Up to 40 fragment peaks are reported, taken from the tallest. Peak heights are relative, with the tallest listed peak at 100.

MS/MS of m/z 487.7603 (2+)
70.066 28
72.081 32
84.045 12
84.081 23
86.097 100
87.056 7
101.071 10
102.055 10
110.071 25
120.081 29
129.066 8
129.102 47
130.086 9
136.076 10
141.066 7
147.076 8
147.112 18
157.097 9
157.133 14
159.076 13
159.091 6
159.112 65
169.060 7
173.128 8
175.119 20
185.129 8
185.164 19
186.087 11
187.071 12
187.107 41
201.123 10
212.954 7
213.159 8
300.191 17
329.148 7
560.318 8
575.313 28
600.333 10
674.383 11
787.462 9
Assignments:
70.066	immonium P
84.045	immonium E-H2O
84.081	immonium K-NH3
86.097	immonium L/I
102.055	immonium E
129.102	y(1)-H2O
130.086	y(1)-NH3
147.076	a(2)
147.112	y(1)
187.107	y(2)-NH3
600.333	y(6)
Proposed peptide: SSLSPELGGK, probability 45%
Neutral mass: 973.506 Da

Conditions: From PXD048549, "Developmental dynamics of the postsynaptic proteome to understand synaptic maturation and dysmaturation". The study's record names Callithrix jacchus and Mus musculus. The sample: health: normal; time: adult; extract: postsynaptic density fraction. Proteins were digested with trypsin. Fragmentation: HCD; instrument: Q Exactive HF-X.